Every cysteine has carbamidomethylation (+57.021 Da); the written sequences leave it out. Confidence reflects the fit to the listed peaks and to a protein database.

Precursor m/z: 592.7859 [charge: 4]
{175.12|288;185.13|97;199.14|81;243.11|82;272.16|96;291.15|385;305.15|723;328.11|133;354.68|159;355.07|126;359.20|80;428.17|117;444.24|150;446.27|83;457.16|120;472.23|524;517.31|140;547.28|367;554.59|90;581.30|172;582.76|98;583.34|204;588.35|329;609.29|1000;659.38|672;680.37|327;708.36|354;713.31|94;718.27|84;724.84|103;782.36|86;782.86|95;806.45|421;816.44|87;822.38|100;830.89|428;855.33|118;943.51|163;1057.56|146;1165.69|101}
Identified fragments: 175.12 y1+; 272.16 internal ATV; 305.15 b5++; 328.11 internal PDD; 354.68 b6++; 444.24 a4+; 446.27 y4+; 457.16 internal PDDE; 472.23 b4+; 517.31 y5+; 581.30 a5+; 582.76 b10++; 588.35 y6+; 609.29 b5+; 659.38 y7+; 680.37 a6+; 708.36 b6+; 713.31 b12++; 718.27 internal PDDEFN; 782.36 y14++; 782.86 y14++ iso1; 806.45 y8+; 822.38 y15-NH3++; 830.89 y15++; 943.51 y9+; 1057.56 y10+
Peptide call: RPSMHVPDDEFNHFAAATVAR (99%)
Elemental formula: C103H154N32O31S
Monoisotopic mass: 2367.1178 Da
Error: -1.4 ppm
Share of listed intensity explained: 77%
Bond coverage: 13 of 20
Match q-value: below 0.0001
Source protein: WD40-like repeat/amidohydrolase domain protein (MXAN_0075, Q1DG65)
Position in protein: 900-920
Protein's organism: Myxococcus xanthus
Measured neutral mass: 2367.114 Da
Order not fixed by the main ion series: R1-M4, D8-E10, T18-A20

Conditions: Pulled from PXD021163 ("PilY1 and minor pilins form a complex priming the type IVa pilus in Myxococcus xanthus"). The sample analysed here came from Myxococcus xanthus DK 1622. Experimental condition: strain: DK1622 derivative. Digestion of the proteins employed trypsin. MS used: Q Exactive.